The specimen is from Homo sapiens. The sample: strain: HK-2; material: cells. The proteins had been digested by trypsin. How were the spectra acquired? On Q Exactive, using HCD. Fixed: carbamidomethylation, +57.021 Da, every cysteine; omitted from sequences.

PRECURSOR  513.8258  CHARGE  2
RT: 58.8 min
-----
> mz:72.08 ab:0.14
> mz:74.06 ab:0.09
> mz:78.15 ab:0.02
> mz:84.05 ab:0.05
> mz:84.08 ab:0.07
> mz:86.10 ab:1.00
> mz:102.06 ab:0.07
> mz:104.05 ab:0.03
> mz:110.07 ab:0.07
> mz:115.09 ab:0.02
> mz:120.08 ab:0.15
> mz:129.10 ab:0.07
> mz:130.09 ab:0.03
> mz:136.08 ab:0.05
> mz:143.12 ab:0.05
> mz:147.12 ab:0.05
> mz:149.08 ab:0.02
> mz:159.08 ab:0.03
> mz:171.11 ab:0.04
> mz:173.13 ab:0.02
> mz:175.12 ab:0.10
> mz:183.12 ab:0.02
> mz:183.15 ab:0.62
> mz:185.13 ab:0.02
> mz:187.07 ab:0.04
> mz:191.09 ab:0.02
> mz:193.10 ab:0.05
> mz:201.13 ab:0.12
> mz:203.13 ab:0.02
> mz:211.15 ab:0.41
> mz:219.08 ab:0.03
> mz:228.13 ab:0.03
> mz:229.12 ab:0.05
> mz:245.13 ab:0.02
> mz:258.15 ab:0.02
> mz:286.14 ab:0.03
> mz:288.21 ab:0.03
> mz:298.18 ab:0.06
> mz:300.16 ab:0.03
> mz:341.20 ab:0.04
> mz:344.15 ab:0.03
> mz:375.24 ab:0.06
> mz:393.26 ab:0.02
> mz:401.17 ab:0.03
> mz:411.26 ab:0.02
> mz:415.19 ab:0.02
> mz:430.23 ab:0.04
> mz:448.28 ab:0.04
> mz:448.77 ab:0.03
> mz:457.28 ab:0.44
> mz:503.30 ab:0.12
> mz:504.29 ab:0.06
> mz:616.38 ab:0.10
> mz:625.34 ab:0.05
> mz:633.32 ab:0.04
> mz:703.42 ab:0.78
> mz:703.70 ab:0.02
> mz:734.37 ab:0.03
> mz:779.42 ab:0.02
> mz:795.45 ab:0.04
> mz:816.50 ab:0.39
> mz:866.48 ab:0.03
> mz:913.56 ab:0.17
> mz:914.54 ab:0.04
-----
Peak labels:
- 84.05: Q-17 immonium
- 86.10: L/I immonium
- 173.13: internal IS-28
- 175.12: y1
- 183.15: a2
- 201.13: internal IS
- 211.15: b2
- 288.21: y2
- 298.18: internal PIS
- 375.24: y3
- 448.28: y8-18^2
- 448.77: y8-17^2
- 457.28: y8^2
- 503.30: y4
- 616.38: y5
- 703.42: y6
- 816.50: y7
- 913.56: y8
Peptide call: LPISLQSIR (0.99)
PTMs: none
Monoisotopic mass: 1025.6233 Da
Precursor error: +13.3 ppm
Bonds covered: 8 of 8
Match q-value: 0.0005
Protein: Leucine-rich PPR motif-containing protein, mitochondrial (LRPPRC, P42704)
Taxon: Homo sapiens
Measured neutral mass: 1025.637 Da
Peptide ends: one end was not made by the enzyme